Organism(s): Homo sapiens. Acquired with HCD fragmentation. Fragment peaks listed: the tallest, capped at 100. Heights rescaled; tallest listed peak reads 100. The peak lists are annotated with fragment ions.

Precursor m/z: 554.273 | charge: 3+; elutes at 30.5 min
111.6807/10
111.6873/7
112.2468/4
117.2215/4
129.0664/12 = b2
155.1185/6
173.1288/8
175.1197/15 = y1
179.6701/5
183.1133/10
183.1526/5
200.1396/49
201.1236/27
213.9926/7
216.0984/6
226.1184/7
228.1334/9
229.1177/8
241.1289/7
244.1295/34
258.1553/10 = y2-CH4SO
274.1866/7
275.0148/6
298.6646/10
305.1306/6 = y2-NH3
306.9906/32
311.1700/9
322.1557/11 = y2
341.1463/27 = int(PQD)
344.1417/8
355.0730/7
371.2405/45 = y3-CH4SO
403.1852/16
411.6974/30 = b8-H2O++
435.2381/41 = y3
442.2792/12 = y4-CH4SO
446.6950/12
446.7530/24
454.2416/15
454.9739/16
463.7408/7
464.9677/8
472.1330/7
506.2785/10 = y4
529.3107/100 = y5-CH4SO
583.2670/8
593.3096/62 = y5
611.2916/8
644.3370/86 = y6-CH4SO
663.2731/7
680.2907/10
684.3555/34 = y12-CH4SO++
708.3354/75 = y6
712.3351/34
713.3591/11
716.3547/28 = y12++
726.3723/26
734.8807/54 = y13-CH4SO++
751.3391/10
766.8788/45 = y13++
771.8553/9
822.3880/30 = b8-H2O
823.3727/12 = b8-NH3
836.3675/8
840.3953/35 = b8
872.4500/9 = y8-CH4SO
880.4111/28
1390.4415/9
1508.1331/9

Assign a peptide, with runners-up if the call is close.
1. GATNRPQDLDSAIM(ox)R - confident, 98%

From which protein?
Outer mitochondrial transmembrane helix translocase (ATAD1, Q8NBU5), residues 235 to 249.

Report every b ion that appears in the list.
b2 and b8.

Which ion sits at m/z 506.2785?
m/z 506.2785 represents y4, namely the last 4 residues (AIMR), charge 1+.

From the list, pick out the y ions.
y1, y2, y3, y4, y5, y6, y12 and y13.